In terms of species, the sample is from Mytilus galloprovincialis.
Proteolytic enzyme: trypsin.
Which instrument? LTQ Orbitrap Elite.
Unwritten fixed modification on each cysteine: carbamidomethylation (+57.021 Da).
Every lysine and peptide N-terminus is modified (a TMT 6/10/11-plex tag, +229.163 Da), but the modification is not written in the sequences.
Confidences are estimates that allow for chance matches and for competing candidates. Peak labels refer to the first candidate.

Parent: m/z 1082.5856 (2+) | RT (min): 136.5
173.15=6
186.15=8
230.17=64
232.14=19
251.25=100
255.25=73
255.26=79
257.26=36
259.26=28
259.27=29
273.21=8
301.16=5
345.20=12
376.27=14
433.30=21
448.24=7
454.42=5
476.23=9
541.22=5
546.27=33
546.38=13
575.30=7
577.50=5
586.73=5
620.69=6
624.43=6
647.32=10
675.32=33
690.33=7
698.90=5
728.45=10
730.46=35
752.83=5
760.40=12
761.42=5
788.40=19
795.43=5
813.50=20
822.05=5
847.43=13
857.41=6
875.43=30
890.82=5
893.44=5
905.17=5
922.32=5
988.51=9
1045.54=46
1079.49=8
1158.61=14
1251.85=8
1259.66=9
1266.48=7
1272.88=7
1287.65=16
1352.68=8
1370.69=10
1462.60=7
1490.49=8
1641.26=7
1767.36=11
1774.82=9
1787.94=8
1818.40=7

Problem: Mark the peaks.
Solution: tag ion (230.17), y1 (376.27), y2 (433.30), b4 (546.27), y3 (546.38), a5 (647.32), b5 (675.32), y5 (730.46), a6 (760.40), b6 (788.40), y6-CH4SO (813.50), a7 (847.43), b7-H2O (857.41), b7 (875.43), b8 (988.51), b9 (1045.54), b10 (1158.61), a11 (1259.66), b11 (1287.65), b12-CH4SO (1370.69)

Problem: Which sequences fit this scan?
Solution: SGGDELSLGLEM(+15.99)PSLGK
Probability: 99%

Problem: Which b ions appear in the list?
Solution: b4, b5, b6, b7, b8, b9, b10 and b11.